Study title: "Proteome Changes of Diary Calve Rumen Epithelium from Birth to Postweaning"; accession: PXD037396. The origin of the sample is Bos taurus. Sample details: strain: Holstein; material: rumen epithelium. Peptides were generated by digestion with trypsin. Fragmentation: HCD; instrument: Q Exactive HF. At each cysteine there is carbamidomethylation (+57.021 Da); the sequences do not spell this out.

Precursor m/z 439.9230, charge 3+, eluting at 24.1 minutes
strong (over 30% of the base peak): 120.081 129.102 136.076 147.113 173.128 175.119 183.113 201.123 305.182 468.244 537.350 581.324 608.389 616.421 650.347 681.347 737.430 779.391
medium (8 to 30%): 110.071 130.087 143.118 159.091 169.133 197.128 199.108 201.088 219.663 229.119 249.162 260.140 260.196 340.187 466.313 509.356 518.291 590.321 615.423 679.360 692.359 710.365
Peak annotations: 468.244 = y4 | 537.350 = b5 | 737.430 = b7 | 175.119 = b3-18(2+) | 147.113 = y1 | 608.389 = b6 | 129.102 = y1-18 | 136.076 = immonium Y | 305.182 = y3 | 581.324 = y5 | 466.313 = b4 | 509.356 = a5 | 130.087 = y1-17 | 710.365 = y6 | 692.359 = y6-18
Top candidate: LRPVAAEIYGTK, probability 0.99
Monoisotopic mass: 1316.7452 Da | Share of listed intensity explained: 43% | Backbone bonds with an ion: 7 of 11 | Measured neutral mass: 1316.747 Da | Stretches of unproven order: L1-V4, G10-T11